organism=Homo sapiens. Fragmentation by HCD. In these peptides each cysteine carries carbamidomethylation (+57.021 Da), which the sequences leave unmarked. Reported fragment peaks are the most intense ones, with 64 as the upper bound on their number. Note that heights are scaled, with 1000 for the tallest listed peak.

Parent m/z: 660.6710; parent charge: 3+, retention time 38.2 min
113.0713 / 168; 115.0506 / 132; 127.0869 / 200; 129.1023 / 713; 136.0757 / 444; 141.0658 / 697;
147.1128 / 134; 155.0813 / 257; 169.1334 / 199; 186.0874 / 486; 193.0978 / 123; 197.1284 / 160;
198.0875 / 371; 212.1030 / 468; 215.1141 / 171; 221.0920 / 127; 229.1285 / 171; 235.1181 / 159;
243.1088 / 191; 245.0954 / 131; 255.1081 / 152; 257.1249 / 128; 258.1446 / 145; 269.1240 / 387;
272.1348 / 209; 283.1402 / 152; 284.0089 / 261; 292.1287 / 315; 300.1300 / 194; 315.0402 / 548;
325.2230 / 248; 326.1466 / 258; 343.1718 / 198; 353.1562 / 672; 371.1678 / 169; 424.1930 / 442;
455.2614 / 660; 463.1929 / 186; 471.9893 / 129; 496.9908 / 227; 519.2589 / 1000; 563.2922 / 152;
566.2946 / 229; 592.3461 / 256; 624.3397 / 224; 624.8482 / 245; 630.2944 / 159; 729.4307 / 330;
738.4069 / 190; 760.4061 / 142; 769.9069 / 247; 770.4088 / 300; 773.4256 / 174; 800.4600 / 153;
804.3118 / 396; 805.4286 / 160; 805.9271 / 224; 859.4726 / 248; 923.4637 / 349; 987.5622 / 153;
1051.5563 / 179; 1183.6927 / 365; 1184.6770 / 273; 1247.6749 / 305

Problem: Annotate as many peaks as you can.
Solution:
115.05	b2+
129.10	y1-H2O+
136.08	immonium Y
147.11	y1+
186.09	b3+
215.11	a4+
243.11	b4+
257.12	internal-AGGA
258.14	y2-NH3+
272.13	a5+
292.13	internal-AGY
300.13	b5+
325.22	internal-PVK
343.17	a6+
353.16	b6-H2O+
371.17	b6+
424.19	b7-H2O+
455.26	y4-CH4SO+
519.26	y4+
592.35	y10-CH4SO++
624.34	y10++
630.29	y5-NH3+
729.43	internal-PVKYIQ
760.41	y6+
769.91	y13++
770.41	y13++ 13C
773.43	y14-CH4SO++
805.43	y14++
805.93	y14++ 13C
859.47	y7-CH4SO+
923.46	y7+
987.56	y8-CH4SO+
1051.56	y8+
1247.67	y10+

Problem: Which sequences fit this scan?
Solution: {"GGAGGAAGYAPVKYIQPM(+15.99)QK": "99%"}

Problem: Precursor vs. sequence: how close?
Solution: The calculated m/z equals 660.6718; accordingly, the error equals -1.2 ppm.

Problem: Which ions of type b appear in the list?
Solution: b2, b3, b4, b5 and b6.

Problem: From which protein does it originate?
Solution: Collagen alpha-2(VIII) chain (COL8A2, P25067), residues 30 to 49.

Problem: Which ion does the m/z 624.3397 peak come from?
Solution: Identity of m/z 624.3397: y10++ - the last 10 residues (PVKYIQPMQK), charge 2+.